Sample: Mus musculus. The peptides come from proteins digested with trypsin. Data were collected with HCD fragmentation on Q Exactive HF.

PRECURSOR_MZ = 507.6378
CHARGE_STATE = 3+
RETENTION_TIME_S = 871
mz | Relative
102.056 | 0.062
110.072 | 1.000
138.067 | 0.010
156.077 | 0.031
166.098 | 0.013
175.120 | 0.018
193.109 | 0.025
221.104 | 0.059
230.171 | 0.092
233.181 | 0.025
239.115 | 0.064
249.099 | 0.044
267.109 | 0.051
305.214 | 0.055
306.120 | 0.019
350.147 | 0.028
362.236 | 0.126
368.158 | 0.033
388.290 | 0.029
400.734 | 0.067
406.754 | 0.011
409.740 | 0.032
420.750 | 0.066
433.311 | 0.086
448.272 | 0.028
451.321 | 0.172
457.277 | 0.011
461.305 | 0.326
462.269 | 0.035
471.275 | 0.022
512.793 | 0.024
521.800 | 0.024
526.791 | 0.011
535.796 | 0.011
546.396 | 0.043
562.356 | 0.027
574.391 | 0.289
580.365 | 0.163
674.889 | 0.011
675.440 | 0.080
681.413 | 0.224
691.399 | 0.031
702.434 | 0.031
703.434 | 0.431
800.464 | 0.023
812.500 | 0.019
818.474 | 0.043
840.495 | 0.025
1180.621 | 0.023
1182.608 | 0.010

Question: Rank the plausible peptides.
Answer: (+304.21)-GVLEHTEK(+304.21)
Estimated confidence: high
Other contenders: none close

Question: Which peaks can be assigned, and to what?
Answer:
y1: 451.321
y2: 580.365
y3: 681.413
y4: 818.474
y4(2+): 409.740
b1: 362.236
b2: 461.305
b3: 574.391
b4: 703.434
b5: 840.495
b5(2+): 420.750
b6(2+): 471.275
b7(2+): 535.796
y2-H2O: 562.356
y4-H2O: 800.464
y4-H2O(2+): 400.734
y6-H2O(2+): 521.800
b6-H2O(2+): 462.269
b7-H2O(2+): 526.791
a2: 433.311
a3: 546.396
a4: 675.440
a5: 812.500
internal-HT-H2O: 221.104
internal-HT: 239.115
internal-EH-H2O: 249.099
internal-EH: 267.109
internal-EHT-H2O: 350.147
internal-EHT: 368.158
immonium E: 102.056
immonium H: 110.072
whole tag: 305.214

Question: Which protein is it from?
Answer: Synaptosomal-associated protein 29 (Snap29, Q9ERB0), residues 86 to 93.

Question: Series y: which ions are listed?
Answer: y1, y2, y3 and y4.

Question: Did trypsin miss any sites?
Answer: Missed cleavages: none.

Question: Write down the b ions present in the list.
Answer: b1, b2, b3, b4, b5, b6 and b7.